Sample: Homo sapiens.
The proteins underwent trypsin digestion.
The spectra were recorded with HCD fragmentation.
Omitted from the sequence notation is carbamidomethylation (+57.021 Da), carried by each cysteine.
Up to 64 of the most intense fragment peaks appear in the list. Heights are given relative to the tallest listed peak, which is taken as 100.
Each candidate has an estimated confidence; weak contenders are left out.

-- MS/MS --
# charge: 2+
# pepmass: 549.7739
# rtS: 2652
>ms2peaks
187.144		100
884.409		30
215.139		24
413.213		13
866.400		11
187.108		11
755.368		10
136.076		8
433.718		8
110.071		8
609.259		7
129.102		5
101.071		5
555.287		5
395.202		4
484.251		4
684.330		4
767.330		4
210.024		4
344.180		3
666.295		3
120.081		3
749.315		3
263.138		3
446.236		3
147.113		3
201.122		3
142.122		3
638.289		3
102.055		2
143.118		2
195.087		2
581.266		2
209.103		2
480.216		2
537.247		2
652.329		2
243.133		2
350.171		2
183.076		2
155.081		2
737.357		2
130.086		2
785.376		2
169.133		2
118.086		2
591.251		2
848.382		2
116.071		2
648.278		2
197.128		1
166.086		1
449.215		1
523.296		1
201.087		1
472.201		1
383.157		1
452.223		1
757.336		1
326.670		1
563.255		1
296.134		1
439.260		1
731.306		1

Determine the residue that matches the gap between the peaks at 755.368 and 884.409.
Subtraction gives 129.041, which matches the residue mass of glutamate (E) (129.043).

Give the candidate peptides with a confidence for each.
TIEAEAAHGTV (prob. 99%)

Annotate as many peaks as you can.
118.086 (y1) | 413.213 (y4) | 484.251 (y5) | 555.287 (y6) | 684.330 (y7) | 755.368 (y8) | 884.409 (y9) | 215.139 (b2) | 344.180 (b3) | 201.122 (y2-H2O) | 395.202 (y4-H2O) | 737.357 (y8-H2O) | 866.400 (y9-H2O) | 197.128 (b2-H2O) | 187.144 (a2) | 183.076 (int EA-H2O) | 195.087 (int HG) | 201.087 (int EA) | 209.103 (int AH) | 243.133 (int IE) | 296.134 (int HGT) | 102.055 (imm(E)) | 110.071 (imm(H))

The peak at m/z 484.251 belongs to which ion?
The m/z 484.251 peak is y5, meaning the last 5 residues (AHGTV), charge 1+.

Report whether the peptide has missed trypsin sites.
None were missed.